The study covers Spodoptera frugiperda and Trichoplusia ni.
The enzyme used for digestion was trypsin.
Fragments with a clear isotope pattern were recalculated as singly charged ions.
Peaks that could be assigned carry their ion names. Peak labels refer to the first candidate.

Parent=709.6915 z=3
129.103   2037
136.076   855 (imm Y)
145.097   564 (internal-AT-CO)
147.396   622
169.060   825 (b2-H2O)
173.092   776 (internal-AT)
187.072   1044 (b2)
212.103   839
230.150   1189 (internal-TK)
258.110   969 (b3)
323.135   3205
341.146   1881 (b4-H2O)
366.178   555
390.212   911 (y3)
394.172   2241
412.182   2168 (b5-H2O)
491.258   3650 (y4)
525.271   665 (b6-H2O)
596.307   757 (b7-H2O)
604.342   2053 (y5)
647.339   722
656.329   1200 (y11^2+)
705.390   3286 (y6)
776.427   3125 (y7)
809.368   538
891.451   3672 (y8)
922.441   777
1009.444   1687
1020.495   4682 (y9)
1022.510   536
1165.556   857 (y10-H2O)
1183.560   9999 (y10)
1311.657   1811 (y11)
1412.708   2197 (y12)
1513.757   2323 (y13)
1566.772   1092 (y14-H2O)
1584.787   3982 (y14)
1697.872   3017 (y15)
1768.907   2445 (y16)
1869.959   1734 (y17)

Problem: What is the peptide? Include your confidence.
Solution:
1) EGATALATTKYEDATLTTNR	99%

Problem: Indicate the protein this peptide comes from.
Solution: 26S proteasome non-ATPase regulatory subunit 6 (LOC113493521, A0A7E5VGH0, Trichoplusia ni), residues 104 to 123.

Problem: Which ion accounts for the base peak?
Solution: m/z: 1183.560 | Ion: y10 | Description: the last 10 residues (YEDATLTTNR), charge 1+

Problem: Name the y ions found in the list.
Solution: y3, y4, y5, y6, y7, y8, y9, y10, y11, y12, y13, y14, y15, y16 and y17.